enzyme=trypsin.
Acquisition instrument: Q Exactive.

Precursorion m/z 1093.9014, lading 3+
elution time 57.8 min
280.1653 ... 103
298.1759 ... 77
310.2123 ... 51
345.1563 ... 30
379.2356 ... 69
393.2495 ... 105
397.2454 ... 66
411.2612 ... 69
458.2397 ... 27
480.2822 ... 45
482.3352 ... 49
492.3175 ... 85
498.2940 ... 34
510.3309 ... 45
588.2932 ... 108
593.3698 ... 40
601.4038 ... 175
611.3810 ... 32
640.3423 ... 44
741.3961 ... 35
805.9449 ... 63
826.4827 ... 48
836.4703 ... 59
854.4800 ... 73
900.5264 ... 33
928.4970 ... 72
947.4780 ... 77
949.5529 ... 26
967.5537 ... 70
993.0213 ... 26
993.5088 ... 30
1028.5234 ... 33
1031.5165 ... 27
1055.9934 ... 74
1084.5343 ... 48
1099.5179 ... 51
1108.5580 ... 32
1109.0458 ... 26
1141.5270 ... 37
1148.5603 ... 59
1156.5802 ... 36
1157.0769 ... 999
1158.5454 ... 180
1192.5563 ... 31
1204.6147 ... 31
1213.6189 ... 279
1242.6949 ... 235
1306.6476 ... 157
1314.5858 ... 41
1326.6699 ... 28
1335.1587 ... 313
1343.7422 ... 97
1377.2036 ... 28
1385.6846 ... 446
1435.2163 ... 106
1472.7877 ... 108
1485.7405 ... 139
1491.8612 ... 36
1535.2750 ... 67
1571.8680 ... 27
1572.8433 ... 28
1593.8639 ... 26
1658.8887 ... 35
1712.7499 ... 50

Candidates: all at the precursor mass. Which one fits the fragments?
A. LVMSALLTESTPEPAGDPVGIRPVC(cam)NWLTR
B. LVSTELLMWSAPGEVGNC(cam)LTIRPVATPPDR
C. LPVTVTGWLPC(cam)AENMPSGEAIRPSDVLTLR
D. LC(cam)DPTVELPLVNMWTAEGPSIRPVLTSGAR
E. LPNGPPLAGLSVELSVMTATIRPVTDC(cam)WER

C, sequence LPVTVTGWLPC(cam)AENMPSGEAIRPSDVLTLR. A count of matched b and y ions gives 0 for A, 0 for B, 21 for C, 0 for D and 1 for E.

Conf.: very high, 99%
Assignments:
280.1653  internal PVT-H2O
298.1759  internal PVT
310.2123  b(3)
345.1563  internal TGW
393.2495  b(4)-H2O
397.2454  internal PVTV
411.2612  b(4)
458.2397  internal TGWL
482.3352  a(5)
492.3175  b(5)-H2O
498.2940  internal PVTVT
510.3309  b(5)
593.3698  b(6)-H2O
601.4038  y(5)
611.3810  b(6)
805.9449  y(15)(2+)
826.4827  a(8)
836.4703  b(8)-H2O
854.4800  b(8)
900.5264  y(8)
928.4970  y(17)(2+)
949.5529  b(9)-H2O
967.5537  b(9)
993.0213  y(18)(2+)
1028.5234  y(19)(2+)
1099.5179  y(20)-H2O(2+)
1108.5580  y(20)(2+)
1148.5603  y(21)-NH3(2+)
1157.0769  y(21)(2+)
1204.6147  y(22)-H2O(2+)
1213.6189  y(22)(2+)
1306.6476  y(23)(2+)
1326.6699  y(24)-NH3(2+)
1335.1587  y(24)(2+)
1385.6846  y(25)(2+)
1435.2163  y(26)(2+)
1485.7405  y(27)(2+)
1535.2750  y(28)(2+)
1593.8639  y(15)-NH3